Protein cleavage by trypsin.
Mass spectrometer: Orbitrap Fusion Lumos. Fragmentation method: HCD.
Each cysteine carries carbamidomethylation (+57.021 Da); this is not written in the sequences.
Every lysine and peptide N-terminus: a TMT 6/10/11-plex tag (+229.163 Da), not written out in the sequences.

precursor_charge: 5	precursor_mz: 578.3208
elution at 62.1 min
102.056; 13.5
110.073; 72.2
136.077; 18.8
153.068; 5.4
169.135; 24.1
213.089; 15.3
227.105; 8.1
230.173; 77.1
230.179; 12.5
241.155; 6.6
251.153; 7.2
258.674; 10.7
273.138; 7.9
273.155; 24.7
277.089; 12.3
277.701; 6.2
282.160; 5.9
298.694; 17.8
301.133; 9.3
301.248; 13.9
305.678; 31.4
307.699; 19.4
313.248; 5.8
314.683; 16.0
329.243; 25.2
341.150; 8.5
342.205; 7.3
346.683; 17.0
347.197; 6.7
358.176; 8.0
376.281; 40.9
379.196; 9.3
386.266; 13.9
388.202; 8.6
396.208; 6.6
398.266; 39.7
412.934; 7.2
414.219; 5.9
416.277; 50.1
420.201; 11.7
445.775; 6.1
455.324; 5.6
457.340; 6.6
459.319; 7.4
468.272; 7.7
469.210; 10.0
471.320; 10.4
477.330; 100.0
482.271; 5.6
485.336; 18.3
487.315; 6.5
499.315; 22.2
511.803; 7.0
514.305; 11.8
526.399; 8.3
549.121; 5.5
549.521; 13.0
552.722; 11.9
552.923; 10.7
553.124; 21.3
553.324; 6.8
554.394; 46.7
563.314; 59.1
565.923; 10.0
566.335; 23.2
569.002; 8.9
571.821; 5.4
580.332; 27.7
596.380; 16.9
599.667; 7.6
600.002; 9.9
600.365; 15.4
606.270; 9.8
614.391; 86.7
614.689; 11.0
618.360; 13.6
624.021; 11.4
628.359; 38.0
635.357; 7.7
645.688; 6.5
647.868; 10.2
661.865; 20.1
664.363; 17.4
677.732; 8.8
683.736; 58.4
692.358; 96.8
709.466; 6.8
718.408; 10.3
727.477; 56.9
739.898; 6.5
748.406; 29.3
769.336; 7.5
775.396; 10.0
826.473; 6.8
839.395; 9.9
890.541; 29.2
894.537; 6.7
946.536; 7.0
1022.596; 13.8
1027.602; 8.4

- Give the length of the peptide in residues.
  18 residues long.

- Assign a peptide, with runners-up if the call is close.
  VSM[Oxidation]EM[Oxidation]PVKPENQHYLHTK (prob. 0.99)

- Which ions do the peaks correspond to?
  102.06 = imm. E, 110.07 = imm. H, 136.08 = imm. Y, 227.11 = internal PE, 230.17 = whole tag, 251.15 = internal LH, 273.14 = internal HY-CO, 277.09 = internal M[Oxidation]E, 298.69 = y3-H2O++, 301.13 = internal HY, 301.25 = a1, 307.70 = y3++, 329.24 = b1, 341.15 = internal PEN, 376.28 = y1, 398.27 = b2-H2O, 414.22 = internal HYL, 416.28 = b2, 445.78 = y5++, 455.32 = internal KP, 457.34 = internal VK, 459.32 = y2-H2O, 469.21 = internal PENQ, 477.33 = y2, 499.32 = b3-CH4SO, 514.31 = y6++, 554.39 = internal PVK, 563.31 = b3, 596.38 = y3-H2O, 606.27 = internal PENQH, 614.39 = y3, 618.36 = y11+++, 628.36 = b4-CH4SO, 635.36 = y8++, 664.36 = a4, 683.74 = y13+++, 692.36 = b4, 709.47 = y4-H2O, 727.48 = y4, 739.90 = y10-NH3++, 748.41 = y10++, 769.34 = internal PENQHY, 775.40 = b5-CH4SO, 839.40 = b5, 890.54 = y5, 894.54 = internal PVKPEN, 1027.60 = y6